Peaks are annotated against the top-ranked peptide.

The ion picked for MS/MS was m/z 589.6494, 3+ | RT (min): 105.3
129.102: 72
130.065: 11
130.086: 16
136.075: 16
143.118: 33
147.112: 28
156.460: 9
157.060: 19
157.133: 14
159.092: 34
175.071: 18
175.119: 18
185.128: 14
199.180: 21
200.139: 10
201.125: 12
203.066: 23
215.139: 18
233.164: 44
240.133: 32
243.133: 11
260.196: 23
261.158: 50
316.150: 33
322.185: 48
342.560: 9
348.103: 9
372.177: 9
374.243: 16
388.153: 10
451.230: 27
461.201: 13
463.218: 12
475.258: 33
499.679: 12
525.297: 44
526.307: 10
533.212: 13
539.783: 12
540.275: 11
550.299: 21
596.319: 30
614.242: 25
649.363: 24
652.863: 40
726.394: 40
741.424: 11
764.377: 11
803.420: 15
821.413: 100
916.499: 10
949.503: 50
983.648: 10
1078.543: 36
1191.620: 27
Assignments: a2 175.071; y1 175.119; b2 203.066; internal-IE-28 215.139; internal-IF-28 233.164; internal-IE 243.133; internal-IF 261.158; b3 316.150; y2 322.185; internal-IFL 374.243; y3 451.230; b4 463.218; y8^2 475.258; y9^2 539.783; y4 550.299; y10^2 596.319; y5 649.363; y11^2 652.863; y12^2 726.394; y7 821.413; y8 949.503; y9 1078.543; y10 1191.620
Peptide: SDIFLIEKGDVVEFR, firm
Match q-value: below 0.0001
Species: Bacillus atrophaeus
Neutral mass: 1765.926 Da
Order not shown by the fragments: S1-D2, G9-D10

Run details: The specimen is from Bacillus atrophaeus ATCC 9372. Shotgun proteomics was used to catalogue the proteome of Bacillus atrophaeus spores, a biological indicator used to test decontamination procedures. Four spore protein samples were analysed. Sample details: strain: ATCC 9372; material: spores; extract: SDS-PAGE single band, trypsin digest. Digestion: trypsin. Source instrument: Q Exactive HF.